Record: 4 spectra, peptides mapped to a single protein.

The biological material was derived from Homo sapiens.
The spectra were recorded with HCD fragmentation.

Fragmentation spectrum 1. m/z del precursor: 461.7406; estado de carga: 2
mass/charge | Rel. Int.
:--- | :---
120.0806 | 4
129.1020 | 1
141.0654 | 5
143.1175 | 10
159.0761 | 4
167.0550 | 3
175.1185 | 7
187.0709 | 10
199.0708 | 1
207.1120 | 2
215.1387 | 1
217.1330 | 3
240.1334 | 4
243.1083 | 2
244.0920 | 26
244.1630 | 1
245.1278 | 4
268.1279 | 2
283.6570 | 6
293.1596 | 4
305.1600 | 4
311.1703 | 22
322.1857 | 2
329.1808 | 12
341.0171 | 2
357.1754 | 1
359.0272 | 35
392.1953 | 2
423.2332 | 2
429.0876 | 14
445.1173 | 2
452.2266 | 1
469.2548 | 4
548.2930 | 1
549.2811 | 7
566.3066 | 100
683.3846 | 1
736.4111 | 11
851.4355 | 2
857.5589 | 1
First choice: ADGIPFFR
Match probability: 99%
Alternatives: nothing close
Peak identities: immonium F 120.0806, a2 159.0761, y1 175.1185, b2 187.0709, PF-CO internal 217.1330, b3 244.0920, PF internal 245.1278, y4(2+) 283.6570, y2-NH3 305.1600, y2 322.1857, a4 329.1808, b4 357.1754, PFF internal 392.1953, y3-NH3 452.2266, y3 469.2548, y4-H2O 548.2930, y4-NH3 549.2811, y4 566.3066, y6 736.4111, y7 851.4355

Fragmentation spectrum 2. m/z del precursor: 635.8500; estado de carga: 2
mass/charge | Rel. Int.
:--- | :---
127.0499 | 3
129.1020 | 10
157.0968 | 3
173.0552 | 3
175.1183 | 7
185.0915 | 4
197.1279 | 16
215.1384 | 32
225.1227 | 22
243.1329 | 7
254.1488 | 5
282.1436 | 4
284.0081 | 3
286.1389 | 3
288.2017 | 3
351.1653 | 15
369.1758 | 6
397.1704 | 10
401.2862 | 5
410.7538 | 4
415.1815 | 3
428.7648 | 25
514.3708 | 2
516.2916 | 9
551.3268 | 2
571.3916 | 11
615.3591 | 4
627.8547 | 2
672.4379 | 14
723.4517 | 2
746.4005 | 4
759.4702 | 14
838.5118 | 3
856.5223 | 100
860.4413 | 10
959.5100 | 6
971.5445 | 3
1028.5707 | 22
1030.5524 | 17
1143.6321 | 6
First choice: Q[Deamidated]LGDPSTGLLIR
Match probability: 99%
Alternatives: nothing close
Peak identities: PS-CO internal 157.0968, GD internal 173.0552, y1 175.1183, PS internal 185.0915, a2 215.1384, b2-H2O 225.1227, b2 243.1329, b3-H2O 282.1436, LGD internal 286.1389, y2 288.2017, b4-H2O 397.1704, y3 401.2862, b4 415.1815, y8(2+) 428.7648, y4 514.3708, y5 571.3916, y6 672.4379, y7 759.4702, y8-H2O 838.5118, y8 856.5223, y9 971.5445, y10 1028.5707

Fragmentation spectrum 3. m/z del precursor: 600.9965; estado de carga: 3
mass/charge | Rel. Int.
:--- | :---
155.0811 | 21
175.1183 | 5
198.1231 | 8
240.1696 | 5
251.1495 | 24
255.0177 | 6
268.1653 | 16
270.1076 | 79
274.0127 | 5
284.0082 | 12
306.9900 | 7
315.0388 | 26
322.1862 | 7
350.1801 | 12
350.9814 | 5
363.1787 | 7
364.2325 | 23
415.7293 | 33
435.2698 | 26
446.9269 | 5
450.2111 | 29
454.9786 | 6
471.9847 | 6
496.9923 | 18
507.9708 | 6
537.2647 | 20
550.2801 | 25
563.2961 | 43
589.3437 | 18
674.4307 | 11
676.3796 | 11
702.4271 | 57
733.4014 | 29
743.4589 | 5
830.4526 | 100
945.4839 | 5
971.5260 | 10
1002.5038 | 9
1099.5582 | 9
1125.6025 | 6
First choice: IHLAPGLPGDPGIISGMR
Match probability: 99%
Alternatives: nothing close
Peak identities: PG internal 155.0811, y1 175.1183, b2 251.1495, PGL internal 268.1653, PGD internal 270.1076, HLA internal 322.1862, y3 363.1787, b3 364.2325, y8(2+) 415.7293, b4 435.2698, y4 450.2111, PGLPGD internal 537.2647, y11(2+) 550.2801, y5 563.2961, b6 589.3437, a7 674.4307, y6 676.3796, b7 702.4271, y7 733.4014, y8 830.4526, y9 945.4839, b10 971.5260, y10 1002.5038, y11 1099.5582, b12 1125.6025

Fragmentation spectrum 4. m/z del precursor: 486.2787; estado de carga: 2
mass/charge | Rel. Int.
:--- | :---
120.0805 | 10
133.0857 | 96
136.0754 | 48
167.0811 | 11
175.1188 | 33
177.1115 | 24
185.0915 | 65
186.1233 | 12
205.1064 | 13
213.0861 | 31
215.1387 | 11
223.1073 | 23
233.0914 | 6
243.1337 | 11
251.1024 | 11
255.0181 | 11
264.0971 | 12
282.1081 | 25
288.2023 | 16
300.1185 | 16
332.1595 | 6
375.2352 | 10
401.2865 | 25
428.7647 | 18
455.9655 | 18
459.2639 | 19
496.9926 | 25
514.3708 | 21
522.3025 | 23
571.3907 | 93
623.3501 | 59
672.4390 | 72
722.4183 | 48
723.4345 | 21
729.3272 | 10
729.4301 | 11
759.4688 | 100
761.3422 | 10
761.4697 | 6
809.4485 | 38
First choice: DPSTGLLIR
Match probability: 99%
Alternatives: nothing close
Peak identities: y1 175.1188, a2 185.0915, b2 213.0861, b3-H2O 282.1081, y2 288.2023, b3 300.1185, y3 401.2865, y8(2+) 428.7647, y4 514.3708, y5 571.3907, y6 672.4390, y7 759.4688

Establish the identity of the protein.
tRNA 2'-phosphotransferase 1 (TRPT1, Q86TN4).

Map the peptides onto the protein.
QLGDPSTGLLIR (90-101), DPSTGLLIR (93-101), IHLAPGLPGDPGIISGMR (153-170), ADGIPFFR (186-193).

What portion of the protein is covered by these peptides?
15%, that is 38 of 253 residues.